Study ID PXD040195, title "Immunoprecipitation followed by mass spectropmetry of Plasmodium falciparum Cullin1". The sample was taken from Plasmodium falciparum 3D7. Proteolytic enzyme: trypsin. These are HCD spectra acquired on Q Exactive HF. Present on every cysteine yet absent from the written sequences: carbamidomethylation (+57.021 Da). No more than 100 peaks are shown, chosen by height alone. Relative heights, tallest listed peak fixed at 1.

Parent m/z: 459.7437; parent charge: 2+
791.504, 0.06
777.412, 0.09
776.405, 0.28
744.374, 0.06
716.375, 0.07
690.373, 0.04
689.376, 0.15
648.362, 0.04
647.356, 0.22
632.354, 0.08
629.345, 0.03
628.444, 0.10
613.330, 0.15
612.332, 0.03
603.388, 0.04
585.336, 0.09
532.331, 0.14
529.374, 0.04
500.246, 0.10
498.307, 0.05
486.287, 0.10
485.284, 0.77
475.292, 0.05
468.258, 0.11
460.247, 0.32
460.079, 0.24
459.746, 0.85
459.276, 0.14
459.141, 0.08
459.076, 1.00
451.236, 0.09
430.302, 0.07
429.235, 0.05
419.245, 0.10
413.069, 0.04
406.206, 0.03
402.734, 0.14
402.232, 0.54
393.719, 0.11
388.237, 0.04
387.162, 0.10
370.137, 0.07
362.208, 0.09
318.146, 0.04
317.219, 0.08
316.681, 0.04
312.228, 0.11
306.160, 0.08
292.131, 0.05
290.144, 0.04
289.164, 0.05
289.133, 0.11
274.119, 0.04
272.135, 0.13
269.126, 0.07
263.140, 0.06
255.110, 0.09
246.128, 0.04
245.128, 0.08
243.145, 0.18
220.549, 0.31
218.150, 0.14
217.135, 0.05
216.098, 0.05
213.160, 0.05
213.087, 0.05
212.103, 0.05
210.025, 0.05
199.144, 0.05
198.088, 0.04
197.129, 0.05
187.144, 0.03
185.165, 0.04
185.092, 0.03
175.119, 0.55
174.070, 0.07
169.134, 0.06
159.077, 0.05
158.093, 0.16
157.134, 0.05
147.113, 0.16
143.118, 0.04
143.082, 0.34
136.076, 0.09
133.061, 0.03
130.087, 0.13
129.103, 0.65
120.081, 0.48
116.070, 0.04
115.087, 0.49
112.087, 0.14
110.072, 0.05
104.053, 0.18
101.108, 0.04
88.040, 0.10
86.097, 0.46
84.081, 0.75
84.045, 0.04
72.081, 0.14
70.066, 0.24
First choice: DRDLIMR - 99%
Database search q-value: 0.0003
Observed mass: 917.473 Da
Order not shown by the fragments: none
Ion assignments:
* 86.10 = immonium L/I
* 88.04 = a1
* 104.05 = immonium M
* 112.09 = immonium R-NH3
* 158.09 = y1-NH3
* 175.12 = y1
* 255.11 = b2-NH3
* 272.14 = b2
* 289.13 = y2-NH3
* 306.16 = y2
* 370.14 = b3-NH3
* 387.16 = b3
* 393.72 = y6-NH3++
* 402.23 = y6++
* 402.73 = y6++ iso1
* 419.25 = y3
* 451.24 = p-NH3++
* 459.75 = p++
* 460.25 = p++ iso1
* 498.31 = int(RDLI)
* 500.25 = b4
* 532.33 = y4
* 585.34 = a5
* 613.33 = b5
* 629.35 = y5-H2O
* 647.36 = y5
* 648.36 = y5 iso1
* 716.38 = a6
* 744.37 = b6